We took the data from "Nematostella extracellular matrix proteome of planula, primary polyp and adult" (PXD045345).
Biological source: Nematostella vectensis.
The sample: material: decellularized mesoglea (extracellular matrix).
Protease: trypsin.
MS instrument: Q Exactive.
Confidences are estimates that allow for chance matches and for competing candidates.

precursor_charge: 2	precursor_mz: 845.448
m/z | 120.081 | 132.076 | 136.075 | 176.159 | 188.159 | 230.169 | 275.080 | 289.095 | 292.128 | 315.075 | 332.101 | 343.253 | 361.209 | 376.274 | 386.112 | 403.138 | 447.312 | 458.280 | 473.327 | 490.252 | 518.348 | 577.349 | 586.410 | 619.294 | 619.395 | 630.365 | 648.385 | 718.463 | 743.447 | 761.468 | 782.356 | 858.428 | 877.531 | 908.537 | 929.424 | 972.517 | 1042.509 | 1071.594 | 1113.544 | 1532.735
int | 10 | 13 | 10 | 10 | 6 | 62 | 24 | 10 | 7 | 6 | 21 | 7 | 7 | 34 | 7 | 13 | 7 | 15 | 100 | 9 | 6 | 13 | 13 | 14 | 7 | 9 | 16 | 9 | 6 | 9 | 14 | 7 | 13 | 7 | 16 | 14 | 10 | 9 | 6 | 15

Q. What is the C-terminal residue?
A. That is lysine (K).

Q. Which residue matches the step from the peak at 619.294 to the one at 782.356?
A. Gap of 163.062 observed, consistent with residue mass 163.063 for tyrosine (Y).

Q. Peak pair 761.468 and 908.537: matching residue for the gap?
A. Taking the difference yields 147.069, in agreement with phenylalanine (F), residue mass 147.068.

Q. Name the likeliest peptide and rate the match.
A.
1. [+229.1629]-MEEYFIAGSGK[+229.1629]	0.99

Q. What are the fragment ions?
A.
tag ion 230.169
y1 376.274
b5 929.424
y5 648.385
b3 619.294
b4 782.356
y4 577.349
Y immonium 136.075
F immonium 120.081
b6 1042.509
y6 761.468
b2 490.252
y8 1071.594
y7 908.537
b1 361.209
b7 1113.544

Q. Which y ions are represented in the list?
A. y1, y4, y5, y6, y7 and y8.

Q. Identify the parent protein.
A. Complement component C3 (NvC3-1, B9X080), residues 1662 to 1672.